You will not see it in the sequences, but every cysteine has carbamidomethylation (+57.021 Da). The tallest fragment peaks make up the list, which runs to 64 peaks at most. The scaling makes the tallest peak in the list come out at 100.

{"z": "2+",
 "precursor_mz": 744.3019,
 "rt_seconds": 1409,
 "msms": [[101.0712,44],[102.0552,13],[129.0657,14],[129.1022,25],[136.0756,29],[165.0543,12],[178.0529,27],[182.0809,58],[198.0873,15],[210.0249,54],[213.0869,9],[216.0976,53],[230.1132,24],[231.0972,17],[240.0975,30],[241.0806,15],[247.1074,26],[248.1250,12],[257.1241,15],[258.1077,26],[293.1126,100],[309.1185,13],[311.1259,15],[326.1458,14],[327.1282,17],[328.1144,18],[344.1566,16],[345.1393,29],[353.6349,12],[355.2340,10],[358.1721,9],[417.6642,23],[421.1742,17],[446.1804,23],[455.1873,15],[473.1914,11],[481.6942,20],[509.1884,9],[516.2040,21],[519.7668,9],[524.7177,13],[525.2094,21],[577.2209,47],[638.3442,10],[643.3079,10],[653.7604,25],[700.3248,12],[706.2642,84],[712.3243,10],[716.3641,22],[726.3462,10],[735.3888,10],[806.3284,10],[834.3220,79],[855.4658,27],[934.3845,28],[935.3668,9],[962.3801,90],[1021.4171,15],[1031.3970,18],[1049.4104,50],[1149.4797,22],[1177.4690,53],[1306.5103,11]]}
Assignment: RCEMEQQSQEY
ID confidence: good
Modifications: only the fixed ones
Formula: C58H90N18O24S2
Intensity explained: 73%
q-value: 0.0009
Protein match: Keratin, type I cytoskeletal 16 (KRT16, P08779)
Protein's organism: Homo sapiens
Measured neutral mass: 1486.589 Da
Stretches of unproven order: R1-E3
Assigned peaks: 182.0809 is y1, 311.1259 is y2, 446.1804 is b3, 577.2209 is b4, 706.2642 is b5, 353.6349 is b5++, 834.3220 is b6, 417.6642 is b6++, 962.3801 is b7, 481.6942 is b7++, 1049.4104 is b8, 525.2094 is b8++, 1177.4690 is b9, 1306.5103 is b10, 653.7604 is b10++, 293.1126 is y2-H2O, 421.1742 is y3-H2O, 509.1884 is y4-NH3, 1031.3970 is b8-H2O, 516.2040 is b8-H2O++, 806.3284 is a6, 934.3845 is a7, 1021.4171 is a8, 1149.4797 is a9, 198.0873 is internal QS-H2O, 216.0976 is internal QS, 230.1132 is internal EQ-CO, 240.0975 is internal EQ-H2O, 257.1241 is internal QQ, 258.1077 is internal EQ, 326.1458 is internal QQS-H2O, 327.1282 is internal SQE-H2O, 344.1566 is internal QQS, 345.1393 is internal SQE, 101.0712 is immonium Q, 102.0552 is immonium E, 136.0756 is immonium Y

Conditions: Derived from Homo sapiens. Sarkosyl-insoluble filaments, HFIP disassembly, urea, reduction/alkylation, chymotrypsin digestion, STAGE-tip fractionation (5-60% MeCN), nanoLC C18, Q Exactive Plus, DDA top15. Conditions of this sample: material: prefrontal cortex, sarkosyl-insoluble filament extract; clinical group: FTLD-TDP type C; extract: sarkosyl-insoluble, chymotrypsin digest; fraction: 1. The protease used was chymotrypsin. Fragmentation was carried out by HCD, with Q Exactive Plus as the instrument.